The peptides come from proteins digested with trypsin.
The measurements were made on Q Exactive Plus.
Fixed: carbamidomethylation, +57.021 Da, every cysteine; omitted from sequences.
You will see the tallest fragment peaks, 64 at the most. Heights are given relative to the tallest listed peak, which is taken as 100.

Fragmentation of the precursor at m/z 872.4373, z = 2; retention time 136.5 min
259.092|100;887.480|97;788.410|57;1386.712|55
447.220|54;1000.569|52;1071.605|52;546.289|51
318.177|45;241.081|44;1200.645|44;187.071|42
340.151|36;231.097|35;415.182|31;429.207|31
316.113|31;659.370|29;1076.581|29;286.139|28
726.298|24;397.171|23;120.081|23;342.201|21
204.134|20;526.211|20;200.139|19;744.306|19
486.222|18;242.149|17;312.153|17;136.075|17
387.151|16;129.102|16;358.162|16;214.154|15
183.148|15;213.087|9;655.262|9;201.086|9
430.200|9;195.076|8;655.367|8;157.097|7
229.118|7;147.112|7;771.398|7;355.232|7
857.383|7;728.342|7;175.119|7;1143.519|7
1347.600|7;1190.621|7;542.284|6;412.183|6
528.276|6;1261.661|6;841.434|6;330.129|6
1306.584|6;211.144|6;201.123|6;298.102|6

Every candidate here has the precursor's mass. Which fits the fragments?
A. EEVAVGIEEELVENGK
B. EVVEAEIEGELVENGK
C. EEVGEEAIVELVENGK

EEVGEEAIVELVENGK (C). b and y ions matched to peaks: 11 for A, 9 for B and 17 for C.

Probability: 99%
Fragment assignments: y1-H2O (129.102), y1 (147.112), VG internal (157.097), GE internal (187.071), EA internal (201.086), EV-CO internal (201.123), y2 (204.134), EV internal (229.118), a2 (231.097), b2-H2O (241.081), b2 (259.092), EVG internal (286.139), GEE-H2O internal (298.102), GEE internal (316.113), y3 (318.177), EEA internal (330.129), b3-H2O (340.151), IVE internal (342.201), b3 (358.162), GEEA internal (387.151), b4-H2O (397.171), b4 (415.182), y4-H2O (429.207), y4 (447.220), b5-H2O (526.211), y5-H2O (528.276), y5 (546.289), b6-H2O (655.262), y6 (659.370), b7-H2O (726.298), b7 (744.306), y7-NH3 (771.398), y7 (788.410), b8 (857.383), y8 (887.480), y9 (1000.569), y10 (1071.605), y11 (1200.645), y13 (1386.712)